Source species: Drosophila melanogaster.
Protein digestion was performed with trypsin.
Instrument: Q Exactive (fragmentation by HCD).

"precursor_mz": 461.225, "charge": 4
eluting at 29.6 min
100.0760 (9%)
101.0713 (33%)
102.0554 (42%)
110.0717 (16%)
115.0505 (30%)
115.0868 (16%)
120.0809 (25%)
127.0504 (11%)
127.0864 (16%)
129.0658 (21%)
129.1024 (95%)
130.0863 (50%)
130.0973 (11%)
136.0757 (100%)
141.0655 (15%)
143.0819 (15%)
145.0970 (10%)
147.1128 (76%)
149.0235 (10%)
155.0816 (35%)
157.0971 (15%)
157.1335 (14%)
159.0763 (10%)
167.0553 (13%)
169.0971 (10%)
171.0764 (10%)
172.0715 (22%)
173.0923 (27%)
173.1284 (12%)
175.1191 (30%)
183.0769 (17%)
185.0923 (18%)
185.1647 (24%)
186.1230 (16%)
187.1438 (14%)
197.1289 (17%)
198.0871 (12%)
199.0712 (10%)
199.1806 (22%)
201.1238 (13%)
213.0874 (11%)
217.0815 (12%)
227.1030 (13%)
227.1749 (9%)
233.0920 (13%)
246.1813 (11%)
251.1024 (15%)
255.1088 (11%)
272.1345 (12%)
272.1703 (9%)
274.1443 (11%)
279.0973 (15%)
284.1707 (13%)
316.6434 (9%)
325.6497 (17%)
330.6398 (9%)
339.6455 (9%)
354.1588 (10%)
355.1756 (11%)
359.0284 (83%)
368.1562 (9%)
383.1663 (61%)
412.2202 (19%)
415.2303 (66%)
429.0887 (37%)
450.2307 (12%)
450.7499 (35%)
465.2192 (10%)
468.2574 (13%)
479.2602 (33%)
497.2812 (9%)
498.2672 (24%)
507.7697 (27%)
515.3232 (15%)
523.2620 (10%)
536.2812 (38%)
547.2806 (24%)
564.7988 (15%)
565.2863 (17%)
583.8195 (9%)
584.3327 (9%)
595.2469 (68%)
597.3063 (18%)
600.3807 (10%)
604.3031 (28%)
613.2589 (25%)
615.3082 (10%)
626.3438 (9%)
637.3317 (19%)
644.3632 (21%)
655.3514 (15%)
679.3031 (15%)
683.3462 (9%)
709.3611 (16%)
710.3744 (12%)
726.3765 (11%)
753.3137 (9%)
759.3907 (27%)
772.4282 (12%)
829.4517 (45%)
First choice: EDRPDTGGGGAGGDRPSIK
Probability: 99%
Modified residues: none
Chemical formula: C73H120N26O30
Calculated monoisotopic mass: 1840.8664 Da
Protein: Fl(2)d-associated complex component (Flacc, Q9VWN4)
Location: 607-625
Protein's organism: Drosophila melanogaster
Interpreted peaks:
102.06 a1
129.10 y1-H2O
130.09 y1-NH3
147.11 y1
172.07 int(GGG)
217.08 a2
383.17 b3-H2O
415.23 y8^2
450.75 y9^2
479.26 y10^2
507.77 y11^2
536.28 y12^2
595.25 b5-H2O
600.38 y5
613.26 b5
615.31 y14^2
753.31 b7-H2O
772.43 y7
829.45 y8